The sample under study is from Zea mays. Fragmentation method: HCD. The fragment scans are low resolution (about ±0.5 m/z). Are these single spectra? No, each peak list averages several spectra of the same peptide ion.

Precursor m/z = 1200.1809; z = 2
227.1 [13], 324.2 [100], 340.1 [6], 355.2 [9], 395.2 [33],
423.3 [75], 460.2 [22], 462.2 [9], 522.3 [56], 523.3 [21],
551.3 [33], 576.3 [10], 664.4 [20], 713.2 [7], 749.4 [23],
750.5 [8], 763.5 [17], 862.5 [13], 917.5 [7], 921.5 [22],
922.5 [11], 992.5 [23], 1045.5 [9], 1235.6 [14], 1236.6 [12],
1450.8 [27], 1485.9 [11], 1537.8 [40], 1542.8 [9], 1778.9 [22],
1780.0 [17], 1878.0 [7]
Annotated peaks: 460.2 [y4]; 921.5 [y8]; 992.5 [y9 +A]; 1235.6 [y11 +NE]; 1450.8 [y13 +SQ]; 1537.8 [y14 +S]; 1778.9 [y17 +GAL]; 1878.0 [y18 +V]; 522.3 [b5]; 749.4 [b8 +VGA]; 862.5 [b9 +L]; 523.3 [b5 iso1]; 750.5 [b8 iso1]; 922.5 [y8 iso1]; 1236.6 [y11 iso1]; 1780.0 [y17 iso1]
Match: VVPILVGALSSQNEALYGQLLSK
Certainty: 90%
Bonds covered: 9 of 22
Order not fixed by the main ion series: V1-L5, G7-A8, S11-Q12, N13-E14, L16-Q19, L20-K23